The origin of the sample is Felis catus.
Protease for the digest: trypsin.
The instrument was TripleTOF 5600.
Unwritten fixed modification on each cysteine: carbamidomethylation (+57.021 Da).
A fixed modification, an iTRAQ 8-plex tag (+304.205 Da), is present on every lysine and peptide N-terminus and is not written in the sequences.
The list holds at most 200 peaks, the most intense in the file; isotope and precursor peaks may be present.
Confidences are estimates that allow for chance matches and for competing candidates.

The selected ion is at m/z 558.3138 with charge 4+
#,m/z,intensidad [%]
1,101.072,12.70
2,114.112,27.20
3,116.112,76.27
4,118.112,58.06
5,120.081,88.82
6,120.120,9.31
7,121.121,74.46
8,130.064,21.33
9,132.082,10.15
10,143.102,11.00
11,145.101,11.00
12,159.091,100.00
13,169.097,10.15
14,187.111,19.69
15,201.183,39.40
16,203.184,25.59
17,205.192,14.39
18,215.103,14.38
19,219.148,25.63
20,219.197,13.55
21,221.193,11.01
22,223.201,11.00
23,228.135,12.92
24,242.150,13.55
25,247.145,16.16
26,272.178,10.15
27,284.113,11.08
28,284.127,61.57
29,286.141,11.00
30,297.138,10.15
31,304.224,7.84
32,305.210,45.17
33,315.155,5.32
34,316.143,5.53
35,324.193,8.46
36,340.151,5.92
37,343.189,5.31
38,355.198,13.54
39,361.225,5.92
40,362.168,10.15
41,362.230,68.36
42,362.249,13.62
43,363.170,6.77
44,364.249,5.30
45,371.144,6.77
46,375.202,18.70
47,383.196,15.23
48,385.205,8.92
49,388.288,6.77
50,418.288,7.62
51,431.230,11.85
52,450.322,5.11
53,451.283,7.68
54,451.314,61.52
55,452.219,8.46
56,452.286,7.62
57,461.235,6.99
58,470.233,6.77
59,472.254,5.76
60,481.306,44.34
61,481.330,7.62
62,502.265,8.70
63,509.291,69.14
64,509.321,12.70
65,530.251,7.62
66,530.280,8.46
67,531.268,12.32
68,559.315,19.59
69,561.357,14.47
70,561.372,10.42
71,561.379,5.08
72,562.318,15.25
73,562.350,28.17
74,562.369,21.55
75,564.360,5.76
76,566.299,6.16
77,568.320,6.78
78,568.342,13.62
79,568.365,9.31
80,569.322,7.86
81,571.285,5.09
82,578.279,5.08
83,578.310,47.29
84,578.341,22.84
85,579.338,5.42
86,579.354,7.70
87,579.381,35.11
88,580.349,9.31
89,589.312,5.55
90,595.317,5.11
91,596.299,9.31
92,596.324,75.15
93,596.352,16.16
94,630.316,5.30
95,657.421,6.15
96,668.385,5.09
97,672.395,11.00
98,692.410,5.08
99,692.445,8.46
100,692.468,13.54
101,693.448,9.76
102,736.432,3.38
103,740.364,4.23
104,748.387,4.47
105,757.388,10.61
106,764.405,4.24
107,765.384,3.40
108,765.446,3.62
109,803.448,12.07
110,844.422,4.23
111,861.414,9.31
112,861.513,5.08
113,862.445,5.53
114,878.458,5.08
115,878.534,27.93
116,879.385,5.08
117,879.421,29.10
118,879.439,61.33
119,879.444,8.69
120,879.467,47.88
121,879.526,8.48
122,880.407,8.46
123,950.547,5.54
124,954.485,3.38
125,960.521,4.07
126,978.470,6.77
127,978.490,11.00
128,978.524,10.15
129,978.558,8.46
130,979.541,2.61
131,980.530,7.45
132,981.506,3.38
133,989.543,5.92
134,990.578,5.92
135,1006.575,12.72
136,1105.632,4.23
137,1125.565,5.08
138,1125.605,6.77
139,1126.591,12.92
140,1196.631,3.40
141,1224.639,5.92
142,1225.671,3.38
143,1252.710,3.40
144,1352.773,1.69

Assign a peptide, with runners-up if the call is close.
GFSPADVFVQWLQK
How sure: firm, 99%

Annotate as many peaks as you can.
114.11 reporter, 116.11 reporter, 118.11 reporter, 120.12 reporter, 121.12 reporter, 159.09 imm(W), 305.21 cleaved tag, 362.17 internal DVF, 362.23 b1, 375.20 internal FVQ, 451.31 y1, 461.24 internal DVFV, 481.31 a2, 509.29 b2, 561.36 y2-H2O, 562.35 y2-NH3, 568.34 a3, 578.31 b3-H2O, 579.38 y2, 596.32 b3, 692.47 y3, 764.41 b5, 861.51 y4-NH3, 878.53 y4, 879.44 b6, 960.52 b7-H2O, 978.52 b7, 1006.58 y5, 1125.61 b8, 1224.64 b9, 1252.71 y7

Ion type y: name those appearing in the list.
y1, y2, y3, y4, y5 and y7.

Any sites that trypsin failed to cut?
None present.

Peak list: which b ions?
b1, b2, b3, b5, b6, b7, b8 and b9.

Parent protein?
Ig-like domain-containing protein (A0ABI7X151), residues 17 to 30.